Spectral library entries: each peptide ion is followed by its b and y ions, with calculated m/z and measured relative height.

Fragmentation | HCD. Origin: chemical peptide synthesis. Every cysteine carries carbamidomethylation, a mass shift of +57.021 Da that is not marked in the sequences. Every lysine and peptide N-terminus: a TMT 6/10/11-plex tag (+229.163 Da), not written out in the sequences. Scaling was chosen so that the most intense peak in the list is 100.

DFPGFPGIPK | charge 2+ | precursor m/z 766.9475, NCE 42
```text
[345.20, 85%] = b1
[376.28, 13%] = y1
[473.33, 100%] = y2
[492.27, 27%] = b2
[586.41, 2%] = y3
[589.32, 4%] = b3
[643.43, 2%] = y4
[646.34, 12%] = b4
[740.49, 13%] = y5
[793.41, 11%] = b5
[947.48, 7%] = b7
[1041.63, 2%] = y8
[1060.57, 2%] = b8
```

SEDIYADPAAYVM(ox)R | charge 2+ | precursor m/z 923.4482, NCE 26
```text
[175.12, 5%] = y1
[317.20, 4%] = b1
[446.24, 6%] = b2
[561.27, 34%] = b3
[674.36, 11%] = b4
[823.41, 64%] = y7
[837.42, 8%] = b5
[908.46, 6%] = b6
[938.44, 2%] = y8
[1009.48, 3%] = y9
[1023.48, 100%] = b7
[1172.54, 4%] = y10
[1191.57, 2%] = b9
[1262.61, 4%] = b10
[1285.62, 6%] = y11
[1400.65, 1%] = y12
[1425.67, 2%] = b11
[1524.74, 1%] = b12
```

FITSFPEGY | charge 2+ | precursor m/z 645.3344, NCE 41
```text
[182.08, 44%] = y1
[239.10, 16%] = y2
[377.24, 66%] = b1
[465.20, 14%] = y4
[490.32, 54%] = b2
[591.37, 61%] = b3
[678.40, 100%] = b4
[825.47, 27%] = b5
```